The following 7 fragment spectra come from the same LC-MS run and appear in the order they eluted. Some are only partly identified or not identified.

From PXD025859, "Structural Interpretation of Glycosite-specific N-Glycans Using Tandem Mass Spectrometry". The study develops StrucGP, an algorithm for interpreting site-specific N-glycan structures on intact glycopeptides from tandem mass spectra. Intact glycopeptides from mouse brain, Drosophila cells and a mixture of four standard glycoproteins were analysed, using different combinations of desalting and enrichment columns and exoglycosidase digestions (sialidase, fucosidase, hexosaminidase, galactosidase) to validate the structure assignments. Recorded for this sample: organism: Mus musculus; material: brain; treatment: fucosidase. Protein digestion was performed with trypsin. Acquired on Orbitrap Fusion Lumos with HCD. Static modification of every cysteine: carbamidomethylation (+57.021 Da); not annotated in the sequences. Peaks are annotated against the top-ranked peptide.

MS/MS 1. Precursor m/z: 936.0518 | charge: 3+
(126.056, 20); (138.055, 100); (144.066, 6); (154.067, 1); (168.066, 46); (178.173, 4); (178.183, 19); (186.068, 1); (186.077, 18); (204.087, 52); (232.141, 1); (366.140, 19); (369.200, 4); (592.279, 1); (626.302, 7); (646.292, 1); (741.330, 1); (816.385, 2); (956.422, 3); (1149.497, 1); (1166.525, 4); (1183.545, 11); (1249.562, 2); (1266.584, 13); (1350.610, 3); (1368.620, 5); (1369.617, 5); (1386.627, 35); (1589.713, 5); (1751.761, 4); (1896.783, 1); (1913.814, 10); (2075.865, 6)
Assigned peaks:
- oxonium HexNAc fragment, 138.055
- oxonium HexNAc, 204.087
- oxonium HexNAc-2H2O, 168.066
- Y1, 1386.627
- oxonium HexHexNAc, 366.140
- oxonium HexNAc-H2O, 186.077
- Y0, 1183.545
- Y4, 1913.814
- y5, 626.302
- Y5, 2075.865
- oxonium HexNAc fragment, 144.066
- Y2, 1589.713
- Y3, 1751.761
- y3, 369.200
- y8, 956.422
- y2, 232.141
- Y0++, 592.279
- y6, 741.330
Candidate: N(HexNAc4Hex5)LSQDQEHGR (fairly high, 90%)
Molecular formula: C108H176N22O64 | Share of listed intensity explained: 80% | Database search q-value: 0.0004 | Measured neutral mass: 2805.134 Da | Order taken from the database: N1-L2, S3-Q4, Q6-E7, G9-R10

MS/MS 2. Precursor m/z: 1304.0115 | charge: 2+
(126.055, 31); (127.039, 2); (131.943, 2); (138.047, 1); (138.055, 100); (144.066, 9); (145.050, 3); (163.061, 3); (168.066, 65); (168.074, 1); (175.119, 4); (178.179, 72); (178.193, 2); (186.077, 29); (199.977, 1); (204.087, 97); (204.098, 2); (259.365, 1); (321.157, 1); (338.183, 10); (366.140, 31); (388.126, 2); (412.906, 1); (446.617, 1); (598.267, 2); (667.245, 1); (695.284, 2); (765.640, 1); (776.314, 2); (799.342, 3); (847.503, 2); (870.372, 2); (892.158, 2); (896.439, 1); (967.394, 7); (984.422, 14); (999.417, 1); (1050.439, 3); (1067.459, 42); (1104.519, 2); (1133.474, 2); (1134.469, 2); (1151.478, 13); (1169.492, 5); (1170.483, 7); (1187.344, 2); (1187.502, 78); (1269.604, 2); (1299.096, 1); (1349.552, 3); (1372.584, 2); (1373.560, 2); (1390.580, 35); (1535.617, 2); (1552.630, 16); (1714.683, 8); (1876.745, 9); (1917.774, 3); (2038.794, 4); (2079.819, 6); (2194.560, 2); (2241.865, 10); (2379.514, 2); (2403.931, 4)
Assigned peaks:
- oxonium HexNAc fragment, 138.055
- oxonium HexNAc, 204.087
- Y1, 1187.502
- oxonium HexNAc-2H2O, 168.066
- Y2, 1390.580
- oxonium HexHexNAc, 366.140
- oxonium HexNAc-H2O, 186.077
- Y3, 1552.630
- Y0, 984.422
- y2, 338.183
- oxonium HexNAc fragment, 144.066
- Y5, 1876.745
- Y4, 1714.683
- y1, 175.119
- y6, 799.342
- y4, 598.267
- y5-NH3, 695.284
- y7, 870.372
- y2-NH3, 321.157
- b2-H2O, 168.074
Candidate: N(HexNAc4Hex5)ASNMEYR (fairly high, 90%)
Molecular formula: C101H163N17O60S | Share of listed intensity explained: 66% | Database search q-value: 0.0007 | Measured neutral mass: 2606.008 Da | Order taken from the database: S3-N4, M5-E6

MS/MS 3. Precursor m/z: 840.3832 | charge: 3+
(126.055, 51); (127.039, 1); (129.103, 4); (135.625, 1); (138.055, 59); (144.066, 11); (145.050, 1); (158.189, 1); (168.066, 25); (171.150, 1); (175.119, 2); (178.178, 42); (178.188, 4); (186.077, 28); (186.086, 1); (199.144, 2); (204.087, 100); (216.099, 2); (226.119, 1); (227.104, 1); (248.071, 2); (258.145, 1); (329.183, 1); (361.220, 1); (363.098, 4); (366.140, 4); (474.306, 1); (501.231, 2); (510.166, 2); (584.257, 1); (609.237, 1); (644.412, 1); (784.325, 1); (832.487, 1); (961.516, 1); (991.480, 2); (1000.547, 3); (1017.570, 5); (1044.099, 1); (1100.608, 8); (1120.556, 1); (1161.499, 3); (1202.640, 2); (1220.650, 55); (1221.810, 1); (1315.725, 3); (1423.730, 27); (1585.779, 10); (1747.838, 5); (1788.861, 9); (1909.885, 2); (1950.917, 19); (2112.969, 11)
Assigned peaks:
- oxonium HexNAc, 204.087
- oxonium HexNAc fragment, 138.055
- Y1, 1220.650
- oxonium HexNAc-H2O, 186.077
- Y2, 1423.730
- oxonium HexNAc-2H2O, 168.066
- oxonium HexNAc fragment, 144.066
- Y3, 1585.779
- Y4, 1747.838
- Y0, 1017.570
- oxonium HexHexNAc, 366.140
- y1, 175.119
- Y5, 1909.885
- y4, 474.306
- y6, 644.412
- b2, 186.086
- y8, 832.487
- y3, 361.220
Candidate: AN(HexNAc5Hex3)STGILSVR (fairly high, 90%)
Molecular formula: C100H171N19O55 | Share of listed intensity explained: 64% | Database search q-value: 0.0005 | Measured neutral mass: 2518.128 Da | Order taken from the database: A1-N2, S3-T4, G5-I6, S8-V9

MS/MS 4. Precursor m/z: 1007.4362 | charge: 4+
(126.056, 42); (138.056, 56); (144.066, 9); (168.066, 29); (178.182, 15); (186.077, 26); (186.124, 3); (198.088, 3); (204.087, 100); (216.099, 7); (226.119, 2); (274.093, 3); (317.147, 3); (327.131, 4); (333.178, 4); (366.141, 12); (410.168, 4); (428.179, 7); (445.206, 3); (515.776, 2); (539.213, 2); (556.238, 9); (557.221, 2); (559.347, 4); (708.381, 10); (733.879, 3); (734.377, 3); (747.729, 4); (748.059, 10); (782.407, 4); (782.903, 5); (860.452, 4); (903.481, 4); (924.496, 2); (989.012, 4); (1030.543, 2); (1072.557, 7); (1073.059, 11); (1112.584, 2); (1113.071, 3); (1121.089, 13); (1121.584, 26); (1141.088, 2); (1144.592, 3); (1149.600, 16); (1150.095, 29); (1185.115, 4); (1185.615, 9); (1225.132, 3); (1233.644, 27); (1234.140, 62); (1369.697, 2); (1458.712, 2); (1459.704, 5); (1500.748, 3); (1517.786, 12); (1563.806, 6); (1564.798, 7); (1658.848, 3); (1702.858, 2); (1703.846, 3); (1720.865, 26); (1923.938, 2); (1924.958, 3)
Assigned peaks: -
Candidate: no reliable match
Measured neutral mass: 4025.716 Da

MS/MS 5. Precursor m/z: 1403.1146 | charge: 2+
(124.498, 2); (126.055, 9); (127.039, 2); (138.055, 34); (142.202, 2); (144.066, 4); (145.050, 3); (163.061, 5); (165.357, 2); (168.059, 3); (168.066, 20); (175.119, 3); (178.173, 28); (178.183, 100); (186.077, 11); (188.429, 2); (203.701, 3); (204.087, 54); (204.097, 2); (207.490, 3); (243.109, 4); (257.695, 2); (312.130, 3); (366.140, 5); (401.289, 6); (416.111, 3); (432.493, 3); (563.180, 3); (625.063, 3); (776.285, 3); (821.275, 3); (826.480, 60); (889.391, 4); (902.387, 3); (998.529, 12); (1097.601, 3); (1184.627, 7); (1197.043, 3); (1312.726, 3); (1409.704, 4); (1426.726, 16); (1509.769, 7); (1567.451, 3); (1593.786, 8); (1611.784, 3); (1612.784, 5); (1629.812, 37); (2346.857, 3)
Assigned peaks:
- y7, 826.480
- oxonium HexNAc, 204.087
- Y1, 1629.812
- oxonium HexNAc fragment, 138.055
- oxonium HexNAc-2H2O, 168.066
- Y0, 1426.726
- y9, 998.529
- oxonium HexNAc-H2O, 186.077
- y11, 1184.627
- y3, 401.289
- oxonium HexHexNAc, 366.140
- b2, 243.109
- oxonium HexNAc fragment, 144.066
- y10, 1097.601
- b3-H2O, 312.130
- y1, 175.119
Candidate: N(HexNAc2Hex6)QSVGDPNVDLIR (fairly high, 90%)
Molecular formula: C111H185N21O62 | Share of listed intensity explained: 55% | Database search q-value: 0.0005 | Measured neutral mass: 2804.215 Da | Order taken from the database: N1-Q2, G5-D6, P7-D10

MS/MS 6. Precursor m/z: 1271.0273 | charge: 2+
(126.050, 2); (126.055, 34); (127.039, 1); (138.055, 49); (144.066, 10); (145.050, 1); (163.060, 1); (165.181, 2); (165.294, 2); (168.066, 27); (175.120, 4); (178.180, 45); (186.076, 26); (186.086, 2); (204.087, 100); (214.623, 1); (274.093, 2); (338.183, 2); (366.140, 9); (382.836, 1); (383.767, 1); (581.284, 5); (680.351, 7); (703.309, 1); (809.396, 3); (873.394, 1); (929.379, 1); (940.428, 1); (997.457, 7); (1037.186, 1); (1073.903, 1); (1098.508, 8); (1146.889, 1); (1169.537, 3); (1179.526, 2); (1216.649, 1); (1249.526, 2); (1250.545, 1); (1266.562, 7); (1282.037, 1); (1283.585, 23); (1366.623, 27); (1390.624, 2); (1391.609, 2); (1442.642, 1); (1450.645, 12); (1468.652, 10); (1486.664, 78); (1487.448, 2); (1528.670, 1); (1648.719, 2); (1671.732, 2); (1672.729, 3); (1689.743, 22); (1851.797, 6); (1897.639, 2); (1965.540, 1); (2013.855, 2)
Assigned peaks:
- oxonium HexNAc, 204.087
- Y1, 1486.664
- oxonium HexNAc fragment, 138.055
- oxonium HexNAc-2H2O, 168.066
- oxonium HexNAc-H2O, 186.076
- Y0, 1283.585
- Y2, 1689.743
- oxonium HexNAc fragment, 144.066
- oxonium HexHexNAc, 366.140
- y9, 1098.508
- y8, 997.457
- y5, 680.351
- Y3, 1851.797
- y4, 581.284
- y1, 175.120
- y6, 809.396
- y10, 1169.537
- Y4, 2013.855
- y2, 338.183
- b2, 186.086
- y7, 940.428
- b9-NH3, 929.379
- b7, 703.309
Candidate: N(HexNAc3Hex4)ATGMEVGWYR (fairly high, 90%)
Molecular formula: C104H161N19O52S | Share of listed intensity explained: 69% | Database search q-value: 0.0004 | Measured neutral mass: 2540.040 Da | Order taken from the database: G8-W9

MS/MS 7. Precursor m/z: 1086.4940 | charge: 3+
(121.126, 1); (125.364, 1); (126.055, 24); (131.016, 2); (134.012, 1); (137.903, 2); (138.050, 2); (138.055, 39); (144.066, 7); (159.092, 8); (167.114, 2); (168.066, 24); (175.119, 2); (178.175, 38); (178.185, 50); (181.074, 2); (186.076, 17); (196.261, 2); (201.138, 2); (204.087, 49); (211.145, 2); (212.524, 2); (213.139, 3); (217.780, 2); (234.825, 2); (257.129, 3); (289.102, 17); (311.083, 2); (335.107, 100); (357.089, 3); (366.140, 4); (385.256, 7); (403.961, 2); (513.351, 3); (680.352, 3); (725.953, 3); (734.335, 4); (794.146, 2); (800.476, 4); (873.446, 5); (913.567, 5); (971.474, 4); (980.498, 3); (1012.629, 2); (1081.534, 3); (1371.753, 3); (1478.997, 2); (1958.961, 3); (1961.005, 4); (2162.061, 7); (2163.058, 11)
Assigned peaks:
- oxonium HexNAc, 204.087
- oxonium HexNAc fragment, 138.055
- oxonium HexNAc-2H2O, 168.066
- oxonium HexNAc-H2O, 186.076
- Y1 M+1, 2163.058
- W immonium, 159.092
- y3, 385.256
- Y1, 2162.061
- oxonium HexNAc fragment, 144.066
- y7, 913.567
- y6, 800.476
- oxonium HexHexNAc, 366.140
- y4, 513.351
- y11, 1371.753
- Y1++, 1081.534
- Y0, 1958.961
- y8, 1012.629
- y1, 175.119
Candidate: GEGN(HexNAc4Hex3)ETNNMVITWKPLR (fairly high, 90%)
Molecular formula: C134H217N29O62S | Share of listed intensity explained: 40% | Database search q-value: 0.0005 | Measured neutral mass: 3256.460 Da | Order taken from the database: G1-T6, N7-M9, T12-W13, P15-L16